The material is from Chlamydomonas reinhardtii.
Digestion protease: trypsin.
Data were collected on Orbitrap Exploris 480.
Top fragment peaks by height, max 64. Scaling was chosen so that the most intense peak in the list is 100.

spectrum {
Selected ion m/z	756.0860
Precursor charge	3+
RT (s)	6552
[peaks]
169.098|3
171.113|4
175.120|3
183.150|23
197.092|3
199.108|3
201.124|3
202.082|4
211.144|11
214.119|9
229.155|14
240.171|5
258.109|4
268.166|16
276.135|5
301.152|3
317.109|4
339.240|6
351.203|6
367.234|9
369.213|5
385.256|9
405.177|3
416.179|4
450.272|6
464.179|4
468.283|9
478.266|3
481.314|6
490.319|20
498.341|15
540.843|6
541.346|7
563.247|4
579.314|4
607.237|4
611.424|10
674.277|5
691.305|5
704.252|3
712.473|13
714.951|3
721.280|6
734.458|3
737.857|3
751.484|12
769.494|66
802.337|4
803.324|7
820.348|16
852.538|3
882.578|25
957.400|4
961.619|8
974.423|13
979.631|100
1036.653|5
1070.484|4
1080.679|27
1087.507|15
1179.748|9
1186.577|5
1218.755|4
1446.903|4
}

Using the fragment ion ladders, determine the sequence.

Since the precursor at m/z 756.0860 has charge 3+, its neutral mass is 2265.236 Da.

The y series goes from the C-terminus, and its starting value is water plus a proton (19.018):
y2 229.155: +210.137 = possibly L/I + P (order not shown)
y3 385.256: +156.101 = R
y4 498.341: +113.085 = L/I
y5 611.424: +113.083 = L/I
y6 712.473: +101.049 = T
y7 769.494: +57.021 = G
y8 882.578: +113.084 = L/I
y9 979.631: +97.053 = P
y10 1080.679: +101.048 = T
y11 1179.748: +99.069 = V
y(n) 1446.903: +267.155 = an unresolved gap
Intact peptide (MH+) less the final y ion: 819.34 = an unresolved gap

Take a proton (1.007) as the start and read the b series from the N-terminus:
b2 214.119: +213.112 = possibly G + R, or N + V (order not shown)
b3 301.152: +87.033 = S
b4 416.179: +115.027 = D
b5 563.247: +147.068 = F
b6 691.305: +128.058 = Q
b7 820.348: +129.043 = E
b9 974.423: +154.075 = possibly G + P (order not shown)
b10 1087.507: +113.084 = L/I
b11 1186.577: +99.070 = V

Together the steps give [gap 213.112]SDFQE[gap 154.075]LVTPLGTLLR[gap 210.137], with each open stretch written as its mass. Read L as L or I.

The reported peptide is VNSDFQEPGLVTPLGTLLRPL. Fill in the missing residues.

The gap of 213.112 is VN, calculated 213.111.
The gap of 154.075 is PG, calculated 154.074.
The gap of 210.137 is PL, calculated 210.137.
The whole peptide comes to 2265.237 Da, against 2265.236 measured.

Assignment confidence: 0.99
Marked peaks:
| m/z | ion |
|---|---|
| 979.63 | y9 |
| 769.49 | y7 |
| 1080.68 | y10 |
| 882.58 | y8 |
| 490.32 | y9 2+ |
| 268.17 | int. PGL |
| 820.35 | b7 |
| 498.34 | y4 |
| 1087.51 | b10 |
| 229.16 | y2 |
| 712.47 | y6 |
| 974.42 | b9 |
| 751.48 | y7-H2O |
| 211.14 | y2-H2O |
| 611.42 | y5 |
| 367.23 | int. PGLV |
| 468.28 | int. PGLVT |
| 214.12 | b2 |
| 385.26 | y3 |
| 1179.75 | y11 |
| 961.62 | y9-H2O |
| 541.35 | y10 2+ isotope |
| 803.32 | b7-NH3 |
| 540.84 | y10 2+ |
| 481.31 | y4-NH3 |
| 691.31 | b6 |
| 674.28 | b6-NH3 |
| 276.14 | int. FQ |
| 1186.58 | b11 |
| 369.21 | int. TPLG |
| 1446.90 | y14 |
| 802.34 | b7-H2O |
| 317.11 | int. NSD |
| 1070.48 | b10-NH3 |
| 563.25 | b5 |
| 957.40 | b9-NH3 |
| 202.08 | int. NS |
| 464.18 | int. NSDF |
| 416.18 | b4 |
| 171.11 | int. GL |
| 258.11 | int. QE |
| 197.09 | b2-NH3 |
| 199.11 | int. TP |
| 201.12 | int. VT |
| 405.18 | int. FQE |
| 714.95 | y14-H2O 2+ |
| 301.15 | b3 |